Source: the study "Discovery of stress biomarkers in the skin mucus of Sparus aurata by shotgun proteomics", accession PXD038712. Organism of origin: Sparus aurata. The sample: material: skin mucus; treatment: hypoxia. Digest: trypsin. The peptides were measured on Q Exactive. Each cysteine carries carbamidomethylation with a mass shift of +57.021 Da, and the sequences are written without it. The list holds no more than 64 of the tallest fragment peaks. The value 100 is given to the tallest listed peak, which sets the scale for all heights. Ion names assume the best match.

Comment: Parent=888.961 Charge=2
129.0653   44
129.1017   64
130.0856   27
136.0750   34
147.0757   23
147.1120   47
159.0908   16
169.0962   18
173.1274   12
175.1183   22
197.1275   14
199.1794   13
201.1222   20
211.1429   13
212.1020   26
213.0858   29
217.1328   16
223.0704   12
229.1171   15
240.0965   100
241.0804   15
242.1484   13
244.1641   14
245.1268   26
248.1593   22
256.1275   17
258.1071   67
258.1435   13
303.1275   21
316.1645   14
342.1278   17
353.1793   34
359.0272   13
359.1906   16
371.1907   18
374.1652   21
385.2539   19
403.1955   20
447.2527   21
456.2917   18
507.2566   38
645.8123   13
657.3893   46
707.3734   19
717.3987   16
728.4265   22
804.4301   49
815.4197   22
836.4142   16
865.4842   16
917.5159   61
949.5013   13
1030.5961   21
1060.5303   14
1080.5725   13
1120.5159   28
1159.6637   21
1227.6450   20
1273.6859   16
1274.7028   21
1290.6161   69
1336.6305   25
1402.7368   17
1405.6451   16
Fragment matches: {"y1": 147.1120, "y2": 248.1593, "y4": 447.2527, "y6": 657.3893, "y7": 728.4265, "y8": 865.4842, "y10": 1080.5725, "y11": 1227.6450, "y15++": 815.4197, "b2": 245.1268, "b3": 316.1645, "b4": 403.1955, "b10": 1120.5159, "y1-H2O": 129.1017, "y1-NH3": 130.0856, "y3-NH3": 359.1906, "y9-NH3": 949.5013, "a2": 217.1328, "int(PAS)": 256.1275}
Match: FPASFFNTHAPIAQTK
Estimated probability: 0.99
Modifications: none
Chemical formula: C84H121N21O22
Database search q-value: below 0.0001
Protein: Zgc:136872 (LOC115565930, A0A671WMB8)
Neutral mass: 1775.907 Da
Residues whose order the peaks leave open: N7-T8, P11-I12, A13-Q14